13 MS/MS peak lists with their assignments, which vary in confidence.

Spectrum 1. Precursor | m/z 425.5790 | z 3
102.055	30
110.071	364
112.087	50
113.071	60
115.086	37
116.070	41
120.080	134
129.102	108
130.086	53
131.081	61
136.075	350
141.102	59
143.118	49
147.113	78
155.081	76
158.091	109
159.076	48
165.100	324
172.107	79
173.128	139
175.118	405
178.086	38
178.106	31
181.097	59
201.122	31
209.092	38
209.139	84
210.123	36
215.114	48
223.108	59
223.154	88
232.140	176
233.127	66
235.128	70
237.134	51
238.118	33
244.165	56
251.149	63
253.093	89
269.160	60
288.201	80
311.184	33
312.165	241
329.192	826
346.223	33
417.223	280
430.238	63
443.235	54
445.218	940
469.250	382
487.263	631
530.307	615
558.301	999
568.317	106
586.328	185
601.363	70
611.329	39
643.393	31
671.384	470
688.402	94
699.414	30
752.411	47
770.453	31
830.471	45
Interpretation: EPVHILVGTPGR
Estimated probability: 0.99
Modified residues: none
Mass error: +0.7 ppm
Matched intensity: 69%
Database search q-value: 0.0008
Measured neutral mass: 1273.715 Da
Ions assigned: 102.06: a1+, 110.07: immonium H, 112.09: immonium R-NH3, 131.08: internal GT-CO, 155.08: internal PG, 158.09: y1-NH3+, 159.08: internal GT, 165.10: y3++, 175.12: y1+, 209.09: b2-H2O+, 209.14: internal VH-CO, 215.11: y2-NH3+, 223.15: internal HI-CO, 232.14: y2+, 235.13: y5-H2O++, 237.13: internal VH, 251.15: internal HI, 311.18: y3-H2O+, 312.17: y3-NH3+, 329.19: y3+, 430.24: y4+, 445.22: b4-H2O+, 469.25: y5-H2O+, 487.26: y5+, 558.30: b5-H2O+, 568.32: y6-H2O+, 586.33: y6+, 671.38: b6-H2O+, 699.41: y7+, 770.45: b7-H2O+

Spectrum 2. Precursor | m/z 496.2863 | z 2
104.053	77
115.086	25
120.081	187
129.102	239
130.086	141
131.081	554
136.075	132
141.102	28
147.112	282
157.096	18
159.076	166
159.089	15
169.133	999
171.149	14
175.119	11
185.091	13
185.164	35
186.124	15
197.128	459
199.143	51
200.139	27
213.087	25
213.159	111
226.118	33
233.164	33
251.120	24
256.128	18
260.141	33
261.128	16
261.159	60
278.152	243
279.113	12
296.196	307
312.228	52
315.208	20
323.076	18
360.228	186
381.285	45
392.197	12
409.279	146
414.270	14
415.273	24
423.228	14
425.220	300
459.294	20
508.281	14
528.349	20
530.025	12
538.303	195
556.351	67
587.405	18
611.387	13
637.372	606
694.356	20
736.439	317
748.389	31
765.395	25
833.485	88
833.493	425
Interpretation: SAPVVLFMK
Estimated probability: 0.99
Modified residues: none
Mass error: +0.8 ppm
Matched intensity: 90%
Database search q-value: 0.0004
Measured neutral mass: 990.558 Da
Ions assigned: 104.05: immonium M, 120.08: immonium F, 129.10: y1-H2O+, 130.09: y1-NH3+, 131.08: a2+, 147.11: y1+, 159.08: b2+, 169.13: internal PV-CO, 171.15: internal VV-CO, 185.16: internal VL-CO, 197.13: internal PV, 199.14: internal VV, 213.16: internal VL, 233.16: internal LF-CO, 251.12: internal FM-CO, 256.13: b3+, 260.14: y2-H2O+, 261.13: y2-NH3+, 261.16: internal LF, 278.15: y2+, 279.11: internal FM, 296.20: internal PVV, 312.23: internal VVL, 360.23: internal VLF, 392.20: internal LFM, 409.28: internal PVVL, 425.22: y3+, 459.29: internal VVLF, 538.30: y4+, 556.35: internal PVVLF, 637.37: y5+, 736.44: y6+, 833.49: y7+

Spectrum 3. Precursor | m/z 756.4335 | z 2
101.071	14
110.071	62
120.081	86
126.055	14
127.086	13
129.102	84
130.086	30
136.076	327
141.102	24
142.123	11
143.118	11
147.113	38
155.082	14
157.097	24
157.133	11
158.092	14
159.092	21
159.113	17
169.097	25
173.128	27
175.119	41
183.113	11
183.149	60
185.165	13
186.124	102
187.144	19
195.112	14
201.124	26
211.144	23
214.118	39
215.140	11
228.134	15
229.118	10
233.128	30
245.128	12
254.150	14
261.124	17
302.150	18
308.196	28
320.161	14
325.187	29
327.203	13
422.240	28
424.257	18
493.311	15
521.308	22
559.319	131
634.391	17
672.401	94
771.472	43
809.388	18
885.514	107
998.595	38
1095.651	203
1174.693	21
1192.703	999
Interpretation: GVYPPINVLPSLSR
Estimated probability: 0.99
Modified residues: none
Mass error: +1.1 ppm
Matched intensity: 84%
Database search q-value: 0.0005
Measured neutral mass: 1510.852 Da
Ions assigned: 129.10: a2+, 136.08: immonium Y, 157.10: b2+, 158.09: y1-NH3+, 173.13: internal SL-CO, 175.12: y1+, 183.11: internal SL-H2O, 183.15: internal PI-CO, 186.12: internal NV-CO, 195.11: internal PP, 201.12: internal SL, 211.14: internal PI, 214.12: internal NV, 228.13: internal IN, 233.13: internal YP-CO, 261.12: internal YP, 302.15: b3-H2O+, 308.20: internal PPI, 320.16: b3+, 325.19: internal PIN, 327.20: internal INV, 422.24: internal PPIN, 424.26: internal PINV, 521.31: internal PPINV, 559.32: y5+, 634.39: internal PPINVL, 672.40: y6+, 771.47: y7+, 885.51: y8+, 998.60: y9+, 1095.65: y10+, 1174.69: y11-H2O+, 1192.70: y11+

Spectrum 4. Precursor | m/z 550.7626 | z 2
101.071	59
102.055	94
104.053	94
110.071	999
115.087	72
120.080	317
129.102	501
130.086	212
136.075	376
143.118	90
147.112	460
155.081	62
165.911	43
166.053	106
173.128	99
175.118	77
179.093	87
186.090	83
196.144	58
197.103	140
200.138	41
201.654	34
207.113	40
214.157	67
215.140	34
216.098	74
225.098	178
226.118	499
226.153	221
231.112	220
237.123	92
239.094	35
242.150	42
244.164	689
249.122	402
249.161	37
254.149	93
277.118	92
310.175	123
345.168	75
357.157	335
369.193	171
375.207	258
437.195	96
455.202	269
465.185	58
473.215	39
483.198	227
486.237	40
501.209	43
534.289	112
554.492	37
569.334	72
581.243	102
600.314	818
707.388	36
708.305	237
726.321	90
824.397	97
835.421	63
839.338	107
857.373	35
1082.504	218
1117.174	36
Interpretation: EFSHPQMPK
Estimated probability: 0.99
Modified residues: none
Mass error: -1.3 ppm
Matched intensity: 70%
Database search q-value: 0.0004
Measured neutral mass: 1099.511 Da
Ions assigned: 101.07: immonium Q, 102.06: a1+, 104.05: immonium M, 110.07: immonium H, 120.08: immonium F, 129.10: y1-H2O+, 130.09: y1-NH3+, 147.11: y1+, 197.10: internal SH-CO, 225.10: internal SH, 226.12: internal PQ, 226.15: y2-H2O+, 244.16: y2+, 249.12: a2+, 277.12: b2+, 357.16: internal PQM, 369.19: y6++, 375.21: y3+, 473.22: a4+, 483.20: b4-H2O+, 486.24: y8++, 501.21: b4+, 600.31: y5+, 708.31: b6-H2O+, 726.32: b6+, 824.40: y7+, 839.34: b7-H2O+, 857.37: b7+

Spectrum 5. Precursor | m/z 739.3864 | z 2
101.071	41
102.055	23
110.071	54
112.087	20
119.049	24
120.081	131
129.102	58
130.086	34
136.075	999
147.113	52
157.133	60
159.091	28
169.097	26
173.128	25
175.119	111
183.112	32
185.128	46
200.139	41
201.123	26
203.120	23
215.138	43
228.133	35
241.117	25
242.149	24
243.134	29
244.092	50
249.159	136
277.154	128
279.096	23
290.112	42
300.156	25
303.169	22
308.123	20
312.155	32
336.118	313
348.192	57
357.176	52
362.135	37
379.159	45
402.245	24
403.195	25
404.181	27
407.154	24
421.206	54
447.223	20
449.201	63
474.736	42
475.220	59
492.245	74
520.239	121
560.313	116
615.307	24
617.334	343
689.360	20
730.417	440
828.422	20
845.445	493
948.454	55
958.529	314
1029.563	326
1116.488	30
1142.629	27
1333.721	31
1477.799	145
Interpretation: GDYLAIDLGGTNLR
Estimated probability: 0.99
Modified residues: none
Mass error: +0.7 ppm
Matched intensity: 75%
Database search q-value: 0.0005
Measured neutral mass: 1476.758 Da
Ions assigned: 112.09: immonium R-NH3, 136.08: immonium Y, 157.13: internal LA-CO, 175.12: y1+, 185.13: internal LA, 200.14: internal NL-CO, 228.13: internal NL, 249.16: internal YL-CO, 277.15: internal YL, 279.10: internal DY, 300.16: internal AID, 308.12: a3+, 336.12: b3+, 348.19: internal YLA, 402.25: y3+, 421.21: a4+, 449.20: b4+, 492.25: a5+, 520.24: b5+, 560.31: y5+, 615.31: b6-H2O+, 617.33: y6+, 730.42: y7+, 828.42: y8-NH3+, 845.45: y8+, 958.53: y9+, 1029.56: y10+

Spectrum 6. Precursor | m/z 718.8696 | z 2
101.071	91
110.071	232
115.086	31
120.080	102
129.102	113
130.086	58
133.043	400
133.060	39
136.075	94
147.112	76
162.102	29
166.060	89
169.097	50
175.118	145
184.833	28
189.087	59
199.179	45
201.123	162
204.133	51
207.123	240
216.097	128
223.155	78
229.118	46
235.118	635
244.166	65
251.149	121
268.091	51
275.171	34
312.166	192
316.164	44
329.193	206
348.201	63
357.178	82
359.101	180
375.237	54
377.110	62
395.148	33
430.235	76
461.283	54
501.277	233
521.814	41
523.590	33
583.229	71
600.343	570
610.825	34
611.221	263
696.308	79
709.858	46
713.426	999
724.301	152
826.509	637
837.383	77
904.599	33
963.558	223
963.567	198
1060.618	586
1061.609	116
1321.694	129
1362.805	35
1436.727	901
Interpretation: ETC[Carbamidomethyl]PHVIVATPGR
Estimated probability: 0.50
Alternative assignments: ETC[Carbamidomethyl]PHIVVATPGR 0.20; something unlisted 0.30
Measured neutral mass: 1435.725 Da
Ions assigned for the leading candidate: 110.07: immonium H, 133.04: immonium C(cam), 175.12: y1+, 312.17: y3-NH3+, 329.19: y3+, 395.15: internal C[Carbamidomethyl]PH, 430.24: y4+, 501.28: y5+, 600.34: y6+, 696.31: a6+, 709.86: precursor-H2O++, 713.43: y7+, 724.30: b6+, 837.38: b7+, 1436.73: precursor+

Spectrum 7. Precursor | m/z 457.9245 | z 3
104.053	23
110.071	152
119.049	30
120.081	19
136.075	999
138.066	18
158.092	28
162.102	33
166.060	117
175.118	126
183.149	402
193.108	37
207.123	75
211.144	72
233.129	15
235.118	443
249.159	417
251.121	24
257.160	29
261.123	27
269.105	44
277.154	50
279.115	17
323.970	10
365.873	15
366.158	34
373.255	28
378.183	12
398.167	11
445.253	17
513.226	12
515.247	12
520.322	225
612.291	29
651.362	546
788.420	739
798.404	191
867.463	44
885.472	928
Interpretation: IYPLPHMFVVR
Estimated probability: 0.99
Modified residues: none
Mass error: -1.2 ppm
Matched intensity: 92%
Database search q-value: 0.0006
Measured neutral mass: 1370.752 Da
Ions assigned: 104.05: immonium M, 110.07: immonium H, 120.08: immonium F, 136.08: immonium Y, 158.09: y1-NH3+, 175.12: y1+, 183.15: internal PL-CO, 207.12: internal PH-CO, 211.14: internal PL, 233.13: internal YP-CO, 235.12: internal PH, 249.16: a2+, 251.12: internal MF-CO, 257.16: y2-NH3+, 261.12: internal YP, 269.11: internal HM, 277.15: b2+, 279.12: internal MF, 365.87: y9+++, 366.16: internal PHM, 373.26: y3+, 378.18: internal MFV, 445.25: internal PLPH, 513.23: internal PHMF, 520.32: y4+, 612.29: internal PHMFV, 651.36: y5+, 788.42: y6+, 885.47: y7+

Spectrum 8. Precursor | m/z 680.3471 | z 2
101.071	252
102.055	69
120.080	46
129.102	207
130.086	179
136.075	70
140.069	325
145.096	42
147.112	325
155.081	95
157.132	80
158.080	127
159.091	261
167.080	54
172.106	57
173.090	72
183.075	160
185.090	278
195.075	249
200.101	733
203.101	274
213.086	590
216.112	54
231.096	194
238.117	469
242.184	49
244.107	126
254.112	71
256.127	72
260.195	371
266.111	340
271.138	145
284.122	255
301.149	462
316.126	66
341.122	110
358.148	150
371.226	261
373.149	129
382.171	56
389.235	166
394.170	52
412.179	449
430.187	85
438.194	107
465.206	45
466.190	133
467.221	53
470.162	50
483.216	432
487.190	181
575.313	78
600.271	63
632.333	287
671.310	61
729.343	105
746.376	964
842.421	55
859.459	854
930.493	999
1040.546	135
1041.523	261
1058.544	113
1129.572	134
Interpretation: ETAQAINGWELK
Estimated probability: 0.99
Modified residues: none
Mass error: -2.5 ppm
Matched intensity: 77%
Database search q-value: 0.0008
Measured neutral mass: 1358.680 Da
Ions assigned: 101.07: immonium Q, 102.06: a1+, 129.10: y1-H2O+, 130.09: y1-NH3+, 145.10: internal TA-CO, 147.11: y1+, 155.08: internal TA-H2O, 159.09: immonium W, 172.11: internal AQ-CO, 173.09: internal TA, 200.10: internal AQ, 203.10: a2+, 213.09: b2-H2O+, 216.11: internal GW-CO, 231.10: b2+, 242.18: y2-H2O+, 244.11: internal GW, 260.20: y2+, 271.14: internal AQA, 284.12: b3-H2O+, 301.15: internal TAQ, 316.13: internal WE, 358.15: internal NGW, 371.23: y3-H2O+, 373.15: internal GWE, 389.24: y3+, 412.18: b4-H2O+, 430.19: b4+, 483.22: b5-H2O+, 487.19: internal NGWE, 575.31: y4+, 632.33: y5+, 729.34: y6-NH3+, 746.38: y6+, 842.42: y7-NH3+, 859.46: y7+, 930.49: y8+, 1040.55: y9-H2O+, 1041.52: y9-NH3+, 1058.54: y9+

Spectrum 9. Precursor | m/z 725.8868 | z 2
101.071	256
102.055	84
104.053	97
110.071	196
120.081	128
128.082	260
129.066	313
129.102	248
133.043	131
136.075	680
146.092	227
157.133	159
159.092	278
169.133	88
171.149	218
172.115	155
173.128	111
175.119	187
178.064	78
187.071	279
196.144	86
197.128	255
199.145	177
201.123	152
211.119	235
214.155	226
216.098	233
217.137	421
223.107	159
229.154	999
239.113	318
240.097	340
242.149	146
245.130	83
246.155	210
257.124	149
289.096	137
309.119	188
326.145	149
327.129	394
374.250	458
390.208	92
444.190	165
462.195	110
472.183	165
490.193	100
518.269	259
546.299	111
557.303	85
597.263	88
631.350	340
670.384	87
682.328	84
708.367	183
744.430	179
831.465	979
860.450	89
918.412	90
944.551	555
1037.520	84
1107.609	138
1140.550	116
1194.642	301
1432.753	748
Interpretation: QQSYLSLLQNTR
Estimated probability: 0.99
Modified residues: none
Mass error: +1.0 ppm
Matched intensity: 37%
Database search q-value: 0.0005
Measured neutral mass: 1449.759 Da
Ions assigned: 101.07: a1+, 136.08: immonium Y, 175.12: y1+, 239.11: b2-H2O+, 240.10: b2-NH3+, 257.12: b2+, 326.15: b3-H2O+, 327.13: b3-NH3+, 390.21: y3+, 490.19: b4-NH3+, 518.27: y4+, 631.35: y5+, 744.43: y6+, 831.47: y7+, 944.55: y8+, 1107.61: y9+, 1194.64: y10+

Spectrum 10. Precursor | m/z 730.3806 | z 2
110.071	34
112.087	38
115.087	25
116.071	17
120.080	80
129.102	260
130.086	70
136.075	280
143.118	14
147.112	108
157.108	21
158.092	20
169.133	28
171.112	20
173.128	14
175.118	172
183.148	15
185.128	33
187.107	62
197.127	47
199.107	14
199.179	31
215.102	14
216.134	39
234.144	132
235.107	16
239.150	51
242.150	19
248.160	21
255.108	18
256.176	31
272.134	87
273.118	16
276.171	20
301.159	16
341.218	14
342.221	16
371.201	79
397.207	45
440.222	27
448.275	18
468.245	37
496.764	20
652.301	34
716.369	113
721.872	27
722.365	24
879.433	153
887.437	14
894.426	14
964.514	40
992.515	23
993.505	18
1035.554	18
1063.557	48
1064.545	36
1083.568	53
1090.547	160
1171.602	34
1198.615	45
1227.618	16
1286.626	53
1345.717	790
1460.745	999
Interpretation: RDPYLAYIAYSK
Estimated probability: 0.99
Modified residues: none
Mass error: -2.8 ppm
Matched intensity: 34%
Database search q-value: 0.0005
Measured neutral mass: 1458.747 Da
Ions assigned: 112.09: immonium R-NH3, 129.10: y1-H2O+, 130.09: y1-NH3+, 136.08: immonium Y, 147.11: y1+, 216.13: y2-H2O+, 234.14: y2+, 255.11: b2-NH3+, 272.13: b2+, 397.21: y3+, 440.22: b7++, 468.25: y4+, 496.76: b8++, 716.37: b6+, 721.87: precursor-NH3++, 879.43: b7+, 992.52: b8+, 1035.55: a9+, 1063.56: b9+, 1171.60: y10-NH3+, 1286.63: y11-NH3+

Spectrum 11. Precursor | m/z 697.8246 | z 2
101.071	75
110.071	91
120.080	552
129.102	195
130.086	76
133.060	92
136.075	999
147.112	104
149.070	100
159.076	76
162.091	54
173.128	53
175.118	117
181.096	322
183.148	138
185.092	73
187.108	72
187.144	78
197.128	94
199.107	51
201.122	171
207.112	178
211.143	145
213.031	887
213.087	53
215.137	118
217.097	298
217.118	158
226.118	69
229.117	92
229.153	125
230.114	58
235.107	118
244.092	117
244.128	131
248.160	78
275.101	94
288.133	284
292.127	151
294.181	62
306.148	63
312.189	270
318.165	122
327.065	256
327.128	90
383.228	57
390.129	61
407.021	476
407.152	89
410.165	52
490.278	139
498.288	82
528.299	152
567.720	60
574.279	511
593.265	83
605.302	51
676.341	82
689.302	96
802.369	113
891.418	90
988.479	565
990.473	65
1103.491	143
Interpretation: YQDPSQADAIMR
Estimated probability: 0.99
Modified residues: none
Mass error: +3.6 ppm
Matched intensity: 25%
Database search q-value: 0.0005
Measured neutral mass: 1393.635 Da
Ions assigned: 101.07: immonium Q, 136.08: immonium Y, 175.12: y1+, 275.10: b2-NH3+, 292.13: b2+, 390.13: b3-NH3+, 407.15: b3+, 490.28: y4+, 605.30: y5+, 676.34: y6+, 689.30: precursor-NH3++, 891.42: y8+, 988.48: y9+

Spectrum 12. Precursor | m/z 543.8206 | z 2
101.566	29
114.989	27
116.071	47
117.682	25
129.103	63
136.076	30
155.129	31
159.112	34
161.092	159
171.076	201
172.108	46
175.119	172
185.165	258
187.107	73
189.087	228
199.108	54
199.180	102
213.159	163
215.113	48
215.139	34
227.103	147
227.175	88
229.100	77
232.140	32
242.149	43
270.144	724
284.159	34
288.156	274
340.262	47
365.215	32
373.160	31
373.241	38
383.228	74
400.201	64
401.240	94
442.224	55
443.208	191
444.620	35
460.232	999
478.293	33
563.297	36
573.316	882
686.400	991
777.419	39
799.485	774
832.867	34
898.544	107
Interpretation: TSVLLLPMGR
Estimated probability: 0.99
Modified residues: none
Mass error: -0.0 ppm
Matched intensity: 88%
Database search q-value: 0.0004
Measured neutral mass: 1085.627 Da
Ions assigned: 159.11: internal SV-CO, 161.09: a2+, 171.08: b2-H2O+, 175.12: y1+, 185.17: internal VL-CO, 187.11: internal SV, 189.09: b2+, 199.18: internal LL-CO, 213.16: internal VL, 215.11: y2-NH3+, 227.18: internal LL, 229.10: internal PM, 232.14: y2+, 270.14: b3-H2O+, 288.16: b3+, 340.26: internal LLL, 373.24: a4+, 383.23: b4-H2O+, 401.24: b4+, 442.22: y4-H2O+, 443.21: y4-NH3+, 460.23: y4+, 573.32: y5+, 686.40: y6+, 799.49: y7+, 898.54: y8+

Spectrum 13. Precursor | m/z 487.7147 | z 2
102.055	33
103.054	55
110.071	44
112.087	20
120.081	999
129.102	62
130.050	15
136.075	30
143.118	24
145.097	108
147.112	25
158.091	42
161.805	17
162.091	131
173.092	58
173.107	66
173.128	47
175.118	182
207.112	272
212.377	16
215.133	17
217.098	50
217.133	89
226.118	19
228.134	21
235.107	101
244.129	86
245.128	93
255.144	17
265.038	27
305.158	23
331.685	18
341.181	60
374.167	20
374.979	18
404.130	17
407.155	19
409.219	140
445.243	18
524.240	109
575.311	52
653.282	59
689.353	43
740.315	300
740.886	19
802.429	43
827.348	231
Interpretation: FSSEDSFR
Estimated probability: 0.95
Modified residues: none
Mass error: +0.7 ppm
Matched intensity: 65%
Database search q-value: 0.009
Measured neutral mass: 973.415 Da
Ions assigned: 102.06: immonium E, 112.09: immonium R-NH3, 120.08: immonium F, 158.09: y1-NH3+, 175.12: y1+, 207.11: a2+, 217.10: b2-H2O+, 235.11: b2+, 305.16: y2-NH3+, 409.22: y3+, 524.24: y4+, 653.28: y5+, 740.32: y6+, 827.35: y7+

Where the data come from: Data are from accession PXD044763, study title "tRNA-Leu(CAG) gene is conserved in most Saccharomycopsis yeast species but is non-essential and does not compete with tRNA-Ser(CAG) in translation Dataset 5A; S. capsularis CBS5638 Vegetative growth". The biological source of the sample is Saccharomycopsis capsularis. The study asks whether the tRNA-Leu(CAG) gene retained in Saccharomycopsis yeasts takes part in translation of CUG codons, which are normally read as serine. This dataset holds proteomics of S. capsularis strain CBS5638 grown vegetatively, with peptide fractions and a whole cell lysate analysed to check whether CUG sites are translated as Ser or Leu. Digestion was done with trypsin. Note that the instrument was Q Exactive. These are deconvoluted peaks, so an ion of higher charge, the precursor included, can appear at its 1+ m/z.